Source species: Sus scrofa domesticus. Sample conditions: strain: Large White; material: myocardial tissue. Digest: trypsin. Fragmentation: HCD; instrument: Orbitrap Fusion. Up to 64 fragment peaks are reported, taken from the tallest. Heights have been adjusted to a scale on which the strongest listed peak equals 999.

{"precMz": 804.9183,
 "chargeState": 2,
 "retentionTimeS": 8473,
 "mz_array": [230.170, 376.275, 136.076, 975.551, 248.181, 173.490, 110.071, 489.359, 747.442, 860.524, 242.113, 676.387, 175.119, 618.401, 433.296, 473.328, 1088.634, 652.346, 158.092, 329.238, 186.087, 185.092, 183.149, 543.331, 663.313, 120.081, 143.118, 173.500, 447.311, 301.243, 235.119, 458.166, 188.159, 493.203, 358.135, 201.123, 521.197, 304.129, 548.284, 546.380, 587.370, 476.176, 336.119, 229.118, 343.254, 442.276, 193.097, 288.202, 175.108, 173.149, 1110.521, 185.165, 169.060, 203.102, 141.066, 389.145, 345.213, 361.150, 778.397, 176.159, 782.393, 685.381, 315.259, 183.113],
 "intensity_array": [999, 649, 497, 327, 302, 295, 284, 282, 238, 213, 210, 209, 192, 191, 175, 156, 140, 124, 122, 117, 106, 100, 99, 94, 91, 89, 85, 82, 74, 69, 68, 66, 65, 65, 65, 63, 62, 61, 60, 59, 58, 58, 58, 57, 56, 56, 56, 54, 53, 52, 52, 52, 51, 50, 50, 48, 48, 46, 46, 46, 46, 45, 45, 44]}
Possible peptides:
* NADGYIDLEELK(+229.16) (confidence 0.99)
PTMs: a TMT 6/10/11-plex tag on K12
Theoretical neutral mass: 1607.8246 Da
Precursor error: -1.6 ppm
Matched intensity: 48%
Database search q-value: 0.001
Protein: Troponin C, slow skeletal and cardiac muscles (TNNC1, P63317)
Location: 107-118
Species: Sus scrofa
Neutral mass: 1607.822 Da
Peak identities:
136.076 immonium Y
158.092 a(2)+
169.060 b(2)-NH3+
186.087 b(2)+
230.170 whole tag
336.119 internal DGY
358.135 b(4)+
376.275 y(1)+
489.359 y(2)+
493.203 a(5)+
521.197 b(5)+
618.401 y(3)+
747.442 y(4)+
860.524 y(5)+
975.551 y(6)+
1088.634 y(7)+